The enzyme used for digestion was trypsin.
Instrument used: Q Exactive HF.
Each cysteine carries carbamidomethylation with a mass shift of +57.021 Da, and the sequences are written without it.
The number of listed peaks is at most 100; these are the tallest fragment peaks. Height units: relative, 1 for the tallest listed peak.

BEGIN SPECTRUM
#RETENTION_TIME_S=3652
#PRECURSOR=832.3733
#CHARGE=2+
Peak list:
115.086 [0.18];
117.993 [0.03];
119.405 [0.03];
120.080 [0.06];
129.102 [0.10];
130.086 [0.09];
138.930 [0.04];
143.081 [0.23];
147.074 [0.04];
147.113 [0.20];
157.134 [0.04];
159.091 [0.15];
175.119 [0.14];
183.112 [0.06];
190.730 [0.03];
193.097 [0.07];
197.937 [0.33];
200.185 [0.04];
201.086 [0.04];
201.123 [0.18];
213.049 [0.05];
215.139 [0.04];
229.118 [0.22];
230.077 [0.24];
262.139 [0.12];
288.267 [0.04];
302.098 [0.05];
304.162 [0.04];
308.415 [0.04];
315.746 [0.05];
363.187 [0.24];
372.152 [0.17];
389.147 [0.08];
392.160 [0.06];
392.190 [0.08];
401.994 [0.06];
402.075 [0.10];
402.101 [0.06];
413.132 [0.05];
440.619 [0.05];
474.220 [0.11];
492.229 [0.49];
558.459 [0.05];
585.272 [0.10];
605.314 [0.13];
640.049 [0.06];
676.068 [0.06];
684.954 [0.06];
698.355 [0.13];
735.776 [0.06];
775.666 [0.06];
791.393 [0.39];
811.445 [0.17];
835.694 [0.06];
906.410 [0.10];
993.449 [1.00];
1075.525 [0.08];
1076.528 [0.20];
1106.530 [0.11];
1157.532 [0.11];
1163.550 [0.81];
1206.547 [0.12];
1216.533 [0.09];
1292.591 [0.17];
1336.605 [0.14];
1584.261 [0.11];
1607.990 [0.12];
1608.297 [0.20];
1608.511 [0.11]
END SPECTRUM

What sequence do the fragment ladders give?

Given a precursor m/z of 832.3733 and a charge of 2+, the neutral mass equals 1662.732 Da.

y series (read from the C-terminus; start 19.018, water plus a proton):
y1 147.113: +128.095 = K
y2 262.139: +115.026 = D
y3 363.187: +101.048 = T
y4 492.229: +129.042 = E
y5 605.314: +113.085 = L/I
y6 791.393: +186.079 = W
y7 906.410: +115.017 = D
y8 993.449: +87.039 = S
y9 1106.530: +113.081 = L/I
y10 1163.550: +57.020 = G
y11 1292.591: +129.041 = E
MH+ exceeds the last y ion by 371.15, corresponding to an unresolved gap

b series, N-terminal end first, starting from the mass of a proton (1.007):
b2 143.081: +142.074 = possibly A + A
b4 372.152: +229.071 = a gap that could be D + N

What the steps support is <gap 142.074><gap 229.071>EGLSDWLETDK; they leave the rest open. Any L could be I.

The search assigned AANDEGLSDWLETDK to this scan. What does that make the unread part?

142.074 = AA (calculated 142.074)
229.071 = ND (calculated 229.070)
The whole peptide comes to 1662.737 Da, against 1662.732 measured.

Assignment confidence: near certain, 99%
Fragment assignments: 115.086 a2, 129.102 y1-H2O, 130.086 y1-NH3, 143.081 b2, 147.113 y1, 159.091 imm W, 183.112 int LS-H2O, 201.123 int LS, 230.077 int ND, 262.139 y2, 302.098 int DEG, 363.187 y3, 372.152 b4, 389.147 int SDW, 474.220 y4-H2O, 492.229 y4, 605.314 y5, 791.393 y6, 906.410 y7, 993.449 y8, 1106.530 y9, 1163.550 y10, 1292.591 y11